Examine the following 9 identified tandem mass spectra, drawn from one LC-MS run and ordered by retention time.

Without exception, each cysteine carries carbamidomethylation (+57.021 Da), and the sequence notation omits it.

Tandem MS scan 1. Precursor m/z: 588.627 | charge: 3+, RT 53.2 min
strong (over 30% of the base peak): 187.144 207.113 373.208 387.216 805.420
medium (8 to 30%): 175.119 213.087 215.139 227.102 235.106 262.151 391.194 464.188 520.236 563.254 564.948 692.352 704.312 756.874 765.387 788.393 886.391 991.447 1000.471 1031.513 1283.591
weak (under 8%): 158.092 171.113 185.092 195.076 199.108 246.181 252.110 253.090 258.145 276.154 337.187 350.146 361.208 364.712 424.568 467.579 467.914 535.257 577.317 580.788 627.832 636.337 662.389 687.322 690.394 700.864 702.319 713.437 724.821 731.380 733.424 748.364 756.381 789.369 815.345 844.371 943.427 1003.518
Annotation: 175.119 y1 +R | 387.216 y6 2+ | 636.337 y11 2+ | 700.864 y12 2+ +E | 467.579 y12 3+ | 765.387 y13 2+ +E | 564.948 y14 3+ +Y | 235.106 b2 +AY | 991.447 b9 | 158.092 y1-NH3 | 627.832 y11-NH3 2+ | 692.352 y12-NH3 2+ | 756.381 y13-H2O 2+ | 756.874 y13-NH3 2+ | 207.113 a2 | 467.914 y12 3+ 13C
Proposed sequence: AYEEGGRLDLAERER (fairly confident, 90%)

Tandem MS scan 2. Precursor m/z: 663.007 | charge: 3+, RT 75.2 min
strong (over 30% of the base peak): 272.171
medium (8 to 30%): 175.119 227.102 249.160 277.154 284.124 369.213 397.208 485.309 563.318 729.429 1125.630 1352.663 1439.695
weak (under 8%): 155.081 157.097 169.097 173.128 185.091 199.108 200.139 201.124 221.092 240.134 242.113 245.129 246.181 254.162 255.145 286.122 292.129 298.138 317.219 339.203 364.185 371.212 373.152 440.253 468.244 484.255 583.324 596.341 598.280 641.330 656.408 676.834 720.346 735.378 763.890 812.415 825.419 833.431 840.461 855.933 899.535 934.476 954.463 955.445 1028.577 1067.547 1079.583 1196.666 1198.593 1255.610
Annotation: 175.119 y1 +R | 272.171 y2 +P | 735.378 y14 2+ | 763.890 y15 2+ +G | 812.415 y16 2+ +P | 855.933 y17 2+ +S | 277.154 b2 +YI | 364.185 b3 +S | 254.162 y2-H2O | 255.145 y2-NH3 | 1198.593 b11-NH3 | 1255.610 b12-NH3 | 249.160 a2 | 155.081 int(PG) | 157.097 int(SP-CO) | 173.128 int(IS-CO) | 185.091 int(SP) | 201.124 int(IS) | 242.113 int(SPG) | 286.122 int(PGM) | 373.152 int(SPGM)
Proposed sequence: YISPGMIEARPGAVTGDPR (fairly confident, 90%)
Probably co-isolated: KAPEGLPFPAAVK/2 at m/z 662.88, with 200.139 b2 | 246.181 y2 | 317.219 y3 | 485.309 y5 | 596.341 b6 | 729.429 y7 | 840.461 b8 | 899.535 y9 | 1028.577 y10 | 1079.583 b11 | 1125.630 y11 | 1196.666 y12

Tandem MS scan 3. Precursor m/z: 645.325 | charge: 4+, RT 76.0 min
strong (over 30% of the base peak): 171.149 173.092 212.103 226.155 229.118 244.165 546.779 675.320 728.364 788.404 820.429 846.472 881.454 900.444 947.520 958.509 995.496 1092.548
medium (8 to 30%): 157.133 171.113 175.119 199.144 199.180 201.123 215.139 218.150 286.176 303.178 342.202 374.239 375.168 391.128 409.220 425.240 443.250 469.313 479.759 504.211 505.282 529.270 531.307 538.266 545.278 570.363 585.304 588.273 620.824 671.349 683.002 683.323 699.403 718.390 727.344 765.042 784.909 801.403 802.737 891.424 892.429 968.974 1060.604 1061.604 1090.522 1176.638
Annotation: 175.119 y1 +R | 303.178 y3 +GA | 529.270 y5 +PE | 585.304 y10 2+ | 620.824 y11 2+ +A | 671.349 y12 2+ +T | 728.364 y13 2+ +N | 784.909 y14 2+ +I | 820.429 y15 2+ +A | 900.444 y16 2+ +C | 968.974 y17 2+ +H | 1090.522 y19 2+ +DQ | 727.344 y19 3+ | 765.042 y20 3+ +L | 802.737 y21 3+ +I | 173.092 b2 +TA | 286.176 b3 +I
Proposed sequence: TAILDQHCAINTALQERNPEGAR (confident, 99%)
Probably co-isolated: LDLTFETPKPK/2 at m/z 644.86, with 229.118 b2 | 244.165 y2 | 342.202 b3 | 443.250 b4 | 469.313 y4 | 570.363 y5 | 699.403 y6 | 846.472 y7 | 947.520 y8 | 1060.604 y9

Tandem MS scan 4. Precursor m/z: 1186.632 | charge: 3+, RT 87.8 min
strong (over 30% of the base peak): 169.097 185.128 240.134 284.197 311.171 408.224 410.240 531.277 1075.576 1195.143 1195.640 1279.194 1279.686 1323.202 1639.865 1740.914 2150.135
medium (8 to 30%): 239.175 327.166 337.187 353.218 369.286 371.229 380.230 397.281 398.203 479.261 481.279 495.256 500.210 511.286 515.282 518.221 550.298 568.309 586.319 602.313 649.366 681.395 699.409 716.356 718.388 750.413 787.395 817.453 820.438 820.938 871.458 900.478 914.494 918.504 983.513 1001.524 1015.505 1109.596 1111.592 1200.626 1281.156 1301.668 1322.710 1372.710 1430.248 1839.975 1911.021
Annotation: 531.277 y5 | 602.313 y6 +A | 716.356 y7 +N | 787.395 y8 +A | 900.478 y9 +I | 1015.505 y10 +D | 1200.626 y12 +GK | 1301.668 y13 +T | 1372.710 y14 +A | 1639.865 y17 +PAV | 820.438 y17 2+ | 1740.914 y18 +T | 1839.975 y19 +V | 1911.021 y20 +A | 2150.135 y23 +PAA | 1075.576 y23 2+ | 1195.143 y26 2+ +PAA | 1279.194 y28 2+ +PA | 1322.710 y29 2+ +S | 1430.248 y32 2+ +SGA | 185.128 b2 +LA | 284.197 b3 +V | 397.281 b4 +I | 699.409 b8 | 914.494 b11 +SGA | 1001.524 b12 +S | 681.395 b8-H2O | 983.513 b12-H2O | 369.286 a4 | 169.097 int(PA) | 240.134 int(APA) | 311.171 int(APAA) | 327.166 int(ASPA) | 337.187 int(PAPA) | 371.229 int(AVIS) | 408.224 int(PAPAA) | 410.240 int(PAAAV) | 479.261 int(PAAPAA) | 511.286 int(PAAAVT) | 820.938 y17 2+ 13C | 1195.640 y26 2+ 13C | 1279.686 y28 2+ 13C | 1323.202 y29 2+ 13C
Proposed sequence: LAVISGSASGASPAPAAPAAAVTPAVATGKDIANAPSAEK (confident, 99%)

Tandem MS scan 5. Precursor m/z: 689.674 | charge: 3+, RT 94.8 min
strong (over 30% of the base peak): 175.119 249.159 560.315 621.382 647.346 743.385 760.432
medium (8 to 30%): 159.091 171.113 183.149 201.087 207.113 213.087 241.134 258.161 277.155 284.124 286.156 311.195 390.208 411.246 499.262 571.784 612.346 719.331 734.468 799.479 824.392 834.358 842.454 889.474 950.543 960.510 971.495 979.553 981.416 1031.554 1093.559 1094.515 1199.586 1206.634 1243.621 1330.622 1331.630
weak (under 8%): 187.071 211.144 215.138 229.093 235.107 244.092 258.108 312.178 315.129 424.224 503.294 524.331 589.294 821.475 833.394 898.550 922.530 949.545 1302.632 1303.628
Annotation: 175.119 y1 +R | 390.208 y3 +NT | 503.294 y4 +I | 560.315 y5 +G | 647.346 y6 +S | 760.432 y7 +L | 889.474 y8 +E | 960.510 y9 +A | 1031.554 y10 +A | 1243.621 y12 +PD | 277.155 b2 +YI | 424.224 b3 +F | 824.392 b8 | 249.159 a2 | 229.093 int(GGN) | 258.108 int(DAA) | 284.124 int(PDA)
Proposed sequence: YIFATGGNPDAAELSGINTR (confident, 99%)
Probably co-isolated: RLNDIMVENGGMIPLVHR/3 at m/z 688.70, with 312.178 y2 | 411.246 y3 | 499.262 b4 | 524.331 y4 | 612.346 b5 | 621.382 y5 | 734.468 y6 | 743.385 b6 | 842.454 b7 | 922.530 y8 | 971.495 b8 | 979.553 y9 | 1199.586 b11 | 1330.622 b12

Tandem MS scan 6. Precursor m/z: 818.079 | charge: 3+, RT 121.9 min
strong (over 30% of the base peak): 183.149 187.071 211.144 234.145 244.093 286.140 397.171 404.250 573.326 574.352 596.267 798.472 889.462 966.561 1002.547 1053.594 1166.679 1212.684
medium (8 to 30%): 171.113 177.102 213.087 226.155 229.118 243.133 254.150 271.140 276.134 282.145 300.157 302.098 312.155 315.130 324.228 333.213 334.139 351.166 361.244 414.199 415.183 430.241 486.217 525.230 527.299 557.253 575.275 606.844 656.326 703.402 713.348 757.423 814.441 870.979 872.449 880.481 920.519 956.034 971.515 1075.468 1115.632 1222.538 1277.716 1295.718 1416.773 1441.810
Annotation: 234.145 y2 +SK | 333.213 y3 +V | 404.250 y4 +A | 574.352 y6 +GL | 703.402 y7 +E | 889.462 y9 +AD | 1002.547 y10 +I | 1115.632 y11 +I | 1212.684 y12 +P | 606.844 y12 2+ | 1416.773 y14 +GF | 286.140 b3 +GDI | 415.183 b4 +E | 397.171 b4-H2O | 1075.468 b12-H2O | 1222.538 b13-H2O | 276.134 int(FAG) | 302.098 int(DEG) | 324.228 int(PII)
Proposed sequence: GDIESFAGTSAGFPIIADEGLAVSK (confident, 99%)
Probably co-isolated: EGLDQAVLDAFQISPAPKPDLTK/3 at m/z 818.44, with 187.071 b2 | 300.157 b3 | 361.244 y3 | 573.326 y5 | 713.348 b7 | 798.472 y7 | 966.561 y9 | 1053.594 y10 | 1166.679 y11 | 1441.810 y13

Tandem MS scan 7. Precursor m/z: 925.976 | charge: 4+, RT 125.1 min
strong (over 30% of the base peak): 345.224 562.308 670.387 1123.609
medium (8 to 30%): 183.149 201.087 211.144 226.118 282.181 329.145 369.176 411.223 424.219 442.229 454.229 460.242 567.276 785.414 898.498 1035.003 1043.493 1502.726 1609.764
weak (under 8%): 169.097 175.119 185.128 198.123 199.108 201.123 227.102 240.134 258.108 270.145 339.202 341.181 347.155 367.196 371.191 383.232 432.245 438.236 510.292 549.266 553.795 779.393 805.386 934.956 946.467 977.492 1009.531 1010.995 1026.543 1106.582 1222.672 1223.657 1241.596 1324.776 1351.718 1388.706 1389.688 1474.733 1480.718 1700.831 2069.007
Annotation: 175.119 y1 +R | 345.224 y3 +GL | 670.387 y6 +PID | 785.414 y7 +D | 898.498 y8 +I | 1123.609 y10 +PQ | 562.308 y10 2+ | 1222.672 y11 +V | 1351.718 y12 +E | 201.123 b2 +LS | 460.242 b5 +STA | 1502.726 b13 | 1700.831 b15 +PT | 934.956 b17 2+ +PA | 2069.007 b19 +AE | 1035.003 b19 2+ | 1009.531 y9-NH3 | 1106.582 y10-NH3 | 553.795 y10-NH3 2+ | 270.145 b3-H2O | 371.191 b4-H2O | 442.229 b5-H2O | 432.245 a5 | 1474.733 a13 | 169.097 int(AP) | 183.149 int(PL-CO) | 185.128 int(LA) | 198.123 int(PQ-CO) | 199.108 int(PT) | 201.087 int(AE) | 211.144 int(PL) | 226.118 int(PQ) | 227.102 int(PE) | 240.134 int(PAA) | 282.181 int(PLA) | 339.202 int(PQI) | 341.181 int(TPAA) | 347.155 int(SSTA) | 367.196 int(PTPA) | 369.176 int(PAAE) | 411.223 int(AEPL) | 438.236 int(PTPAA) | 454.229 int(EVPQ) | 510.292 int(PLAEV) | 567.276 int(PTPAAE)
Proposed sequence: LSSTAPEYDRPWVPTPAAEPLAEVPQIDPIDGLR (fairly confident, 90%)

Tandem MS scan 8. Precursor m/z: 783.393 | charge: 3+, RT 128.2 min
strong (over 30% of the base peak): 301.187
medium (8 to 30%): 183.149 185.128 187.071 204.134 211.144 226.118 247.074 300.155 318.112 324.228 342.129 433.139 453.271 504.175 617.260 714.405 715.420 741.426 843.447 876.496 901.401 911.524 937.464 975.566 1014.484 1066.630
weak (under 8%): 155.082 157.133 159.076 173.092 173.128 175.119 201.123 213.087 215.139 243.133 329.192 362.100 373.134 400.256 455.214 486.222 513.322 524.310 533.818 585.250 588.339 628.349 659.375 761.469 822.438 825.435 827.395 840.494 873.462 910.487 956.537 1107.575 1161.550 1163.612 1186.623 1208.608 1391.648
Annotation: 204.134 y2 +GK | 301.187 y3 +P | 400.256 y4 +V | 588.339 y6 +ST | 659.375 y7 +A | 822.438 y8 +Y | 937.464 y9 +D | 1107.575 y11 +GL | 1208.608 y12 +T | 187.071 b2 +AD | 318.112 b3 +M | 433.139 b4 +D | 504.175 b5 +A | 617.260 b6 +L | 827.395 b8 +PI | 159.076 a2 | 300.155 int(DAL) | 324.228 int(LPI) | 362.100 int(DMD) | 453.271 int(PIIE) | 524.310 int(PIIEA)
Proposed sequence: ADMDALPIIEATGLDYASTVPGK (confident, 99%)
Probably co-isolated: ASDERGVGELFTELEPEDLLK/3 at m/z 783.06, with 714.405 y6 | 843.447 y7 | 901.401 b9 | 1014.484 b10 | 1161.550 b11 | 1186.623 y10 | 1391.648 b13

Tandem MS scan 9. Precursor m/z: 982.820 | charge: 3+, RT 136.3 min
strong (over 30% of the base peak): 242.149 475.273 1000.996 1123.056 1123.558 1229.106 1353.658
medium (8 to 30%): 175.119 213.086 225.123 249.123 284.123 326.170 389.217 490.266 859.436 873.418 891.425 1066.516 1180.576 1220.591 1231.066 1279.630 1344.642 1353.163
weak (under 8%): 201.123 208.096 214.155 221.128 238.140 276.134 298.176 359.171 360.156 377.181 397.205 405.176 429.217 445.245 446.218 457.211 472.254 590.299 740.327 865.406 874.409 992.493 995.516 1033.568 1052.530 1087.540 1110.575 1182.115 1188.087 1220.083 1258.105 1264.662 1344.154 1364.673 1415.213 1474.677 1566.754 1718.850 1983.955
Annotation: 175.119 y1 +R | 475.273 y4 +GSR | 238.140 y4 2+ | 590.299 y5 +D | 891.425 y8 +TAE | 446.218 y8 2+ | 859.436 y16 2+ | 1000.996 y19 2+ +PAD | 1066.516 y20 2+ +M | 1123.056 y21 2+ +L | 1180.576 y22 2+ +D | 1229.106 y23 2+ +P | 1279.630 y24 2+ +T | 1353.163 y25 2+ +F | 242.149 b2 +IQ | 389.217 b3 +F | 490.266 b4 +T | 873.418 y8-H2O | 1474.677 y14-NH3 | 1983.955 y19-NH3 | 1220.083 y23-H2O 2+ | 1220.591 y23-NH3 2+ | 1344.154 y25-H2O 2+ | 1344.642 y25-NH3 2+ | 225.123 b2-NH3 | 472.254 b4-H2O | 214.155 a2 | 213.086 int(PD) | 221.128 int(FT-CO) | 249.123 int(FT) | 276.134 int(QF) | 284.123 int(PAD) | 326.170 int(PDL) | 359.171 int(QFT-H2O) | 360.156 int(DLM) | 377.181 int(QFT) | 397.205 int(PADI) | 457.211 int(PDLM) | 1123.558 y21 2+ 13C | 1353.658 y25 2+ 13C
Proposed sequence: IQFTPDLMPADILGSEVLDTAEDGSRR (fairly confident, 90%)

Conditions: The study's record names Alteromonas macleodii and Ruegeria pomeroyi DSS-3. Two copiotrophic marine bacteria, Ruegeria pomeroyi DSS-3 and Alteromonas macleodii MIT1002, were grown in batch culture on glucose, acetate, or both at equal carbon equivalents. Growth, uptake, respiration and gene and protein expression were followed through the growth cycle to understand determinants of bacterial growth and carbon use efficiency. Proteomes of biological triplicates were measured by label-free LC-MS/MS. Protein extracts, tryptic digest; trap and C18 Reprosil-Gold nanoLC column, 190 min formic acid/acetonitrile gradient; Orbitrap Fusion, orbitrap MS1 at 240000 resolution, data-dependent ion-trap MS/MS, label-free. Sample conditions: strain: DSS-3; material: cells; medium: glucose + acetate. The protein sample was treated with trypsin for digestion. MS instrument: Orbitrap Fusion.